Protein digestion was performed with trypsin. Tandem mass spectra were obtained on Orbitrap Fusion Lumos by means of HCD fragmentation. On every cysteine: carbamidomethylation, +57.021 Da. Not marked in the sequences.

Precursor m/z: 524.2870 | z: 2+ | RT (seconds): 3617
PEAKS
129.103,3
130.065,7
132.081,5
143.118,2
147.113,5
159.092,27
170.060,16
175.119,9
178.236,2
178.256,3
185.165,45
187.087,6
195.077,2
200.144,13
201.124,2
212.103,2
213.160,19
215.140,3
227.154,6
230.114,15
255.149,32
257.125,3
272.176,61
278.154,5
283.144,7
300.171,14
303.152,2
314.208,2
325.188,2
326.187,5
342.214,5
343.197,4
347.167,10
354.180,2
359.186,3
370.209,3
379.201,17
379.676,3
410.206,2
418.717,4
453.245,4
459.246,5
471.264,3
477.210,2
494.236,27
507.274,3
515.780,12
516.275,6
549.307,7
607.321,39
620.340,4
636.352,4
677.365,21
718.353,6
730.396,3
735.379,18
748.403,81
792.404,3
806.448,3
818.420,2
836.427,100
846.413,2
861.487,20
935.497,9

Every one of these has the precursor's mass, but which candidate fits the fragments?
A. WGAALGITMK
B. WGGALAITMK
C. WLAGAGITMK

Candidate C: WLAGAGITMK.

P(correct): 99%
Fragment annotation: y1 = 147.113 | y2 = 278.154 | y3 = 379.201 | y5 = 549.307 | y6 = 620.340 | y7 = 677.365 | y8 = 748.403 | y9 = 861.487 | b2 = 300.171 | y1-H2O = 129.103 | y8-H2O = 730.396 | a2 = 272.176 | int(AGAG) = 257.125 | int(AGIT) = 343.197 | Imm-W = 159.092
Likely co-fragmented peptide: LVTQLFGDR, 2+, precursor 524.79. Ions: y1 = 175.119 | b2 = 213.160 | b3 = 314.208 | y3 = 347.167 | y4 = 494.236 | y5 = 607.321 | y6 = 735.379 | y7 = 836.427 | y8 = 935.497